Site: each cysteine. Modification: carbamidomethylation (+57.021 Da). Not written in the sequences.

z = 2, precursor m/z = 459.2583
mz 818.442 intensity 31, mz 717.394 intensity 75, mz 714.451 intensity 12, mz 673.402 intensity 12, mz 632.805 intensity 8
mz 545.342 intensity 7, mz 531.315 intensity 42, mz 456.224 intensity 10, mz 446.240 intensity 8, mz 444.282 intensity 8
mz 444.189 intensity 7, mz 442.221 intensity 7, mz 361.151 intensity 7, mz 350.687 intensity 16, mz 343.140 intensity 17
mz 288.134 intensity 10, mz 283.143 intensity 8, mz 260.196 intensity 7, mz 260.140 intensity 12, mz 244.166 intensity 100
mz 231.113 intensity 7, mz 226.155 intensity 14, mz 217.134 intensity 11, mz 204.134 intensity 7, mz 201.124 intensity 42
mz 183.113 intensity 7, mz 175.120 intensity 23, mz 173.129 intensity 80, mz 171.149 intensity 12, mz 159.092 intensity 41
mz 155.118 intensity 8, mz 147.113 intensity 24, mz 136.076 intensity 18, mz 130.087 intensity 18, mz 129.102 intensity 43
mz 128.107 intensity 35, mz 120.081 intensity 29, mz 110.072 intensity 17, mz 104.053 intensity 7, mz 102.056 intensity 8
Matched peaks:
- 129.102: y1-H2O
- 130.087: y1-NH3
- 147.113: y1
- 159.092: immonium W
- 173.129: a2
- 183.113: b2-H2O
- 201.124: b2
- 226.155: y2-H2O
- 244.166: y2
- 260.140: internal TW-CO
- 288.134: internal TW
- 343.140: internal WSS-H2O
- 350.687: y6-NH3^2
- 361.151: internal WSS
- 444.282: y4
- 456.224: b4-H2O
- 531.315: y5
- 717.394: y6
- 818.442: y7
Plausible peptides:
#1 VTWSSIPK (prob. 99%)
Mods: none | Share of listed intensity explained: 70% | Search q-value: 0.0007 | Source protein: Neural cell adhesion molecule L1-like protein (Chl1, P70232) | Location: 828-835 | Protein's organism: Mus musculus | Neutral mass: 916.502 Da

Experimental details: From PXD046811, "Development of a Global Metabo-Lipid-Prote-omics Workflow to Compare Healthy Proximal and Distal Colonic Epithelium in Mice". Species of origin: Mus musculus. Sample conditions: genotype: wild type; health: healthy. Proteolytic enzyme: trypsin. Recorded with HCD fragmentation (instrument: Q Exactive HF-X).